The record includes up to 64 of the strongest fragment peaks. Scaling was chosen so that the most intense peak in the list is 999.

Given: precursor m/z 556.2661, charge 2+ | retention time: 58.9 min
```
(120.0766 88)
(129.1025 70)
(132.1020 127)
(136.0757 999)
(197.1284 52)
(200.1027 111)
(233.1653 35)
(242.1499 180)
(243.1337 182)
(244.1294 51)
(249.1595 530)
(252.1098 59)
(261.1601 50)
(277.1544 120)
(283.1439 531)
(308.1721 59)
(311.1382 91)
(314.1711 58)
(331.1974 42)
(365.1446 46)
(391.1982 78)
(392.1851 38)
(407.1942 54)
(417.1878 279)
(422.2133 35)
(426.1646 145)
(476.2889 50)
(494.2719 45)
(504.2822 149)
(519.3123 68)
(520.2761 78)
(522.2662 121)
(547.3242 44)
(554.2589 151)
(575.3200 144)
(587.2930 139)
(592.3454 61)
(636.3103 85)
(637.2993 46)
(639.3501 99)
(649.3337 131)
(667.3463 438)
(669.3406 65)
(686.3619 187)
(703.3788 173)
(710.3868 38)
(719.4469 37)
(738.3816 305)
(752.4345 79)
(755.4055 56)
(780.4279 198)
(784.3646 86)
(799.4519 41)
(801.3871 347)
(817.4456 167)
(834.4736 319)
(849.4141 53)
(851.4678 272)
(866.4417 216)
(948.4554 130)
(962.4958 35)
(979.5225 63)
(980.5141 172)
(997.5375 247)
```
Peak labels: y3 at 417.1878, y5 at 587.2930, y6 at 686.3619, y7 at 801.3871, y8 at 948.4554, b2 at 311.1382, b3 at 426.1646, y6-NH3 at 669.3406, y7-NH3 at 784.3646, a2 at 283.1439, internal GLH at 308.1721, internal GLHN at 422.2133, Imm-Y at 136.0757
Best match: YFDVGLHNF (99%)
Molecular formula: C54H70N12O14
Theoretical neutral mass: 1110.5134 Da
Precursor mass error: +3.8 ppm
Intensity explained: 33%
Bond coverage: 5 of 8
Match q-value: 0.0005
Taxon: Homo sapiens
Order not shown by the fragments: G5-L6, H7-F9
Another precursor seems to contribute: IYDKFIAQL/2 at m/z 555.82, with y1 at 132.1020, b2 at 277.1544, y3 at 331.1974, b4 at 520.2761, b5 at 667.3463, y6 at 719.4469, b6 at 780.4279, y7 at 834.4736, b7 at 851.4678, b8 at 979.5225, y8 at 997.5375

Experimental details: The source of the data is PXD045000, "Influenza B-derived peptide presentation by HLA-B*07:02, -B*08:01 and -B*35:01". Sample: Homo sapiens. Recorded for this sample: strain: C1R.B*35:01; material: B-lymphoblastoid cells; genotype: transfected with HLA-B*35:01; treatment: uninfected; extract: HLA class I peptides immunopurified with W6/32 antibody; fraction: pool 7. Note that the peptides were measured with no protease digestion. The instrument was Q Exactive.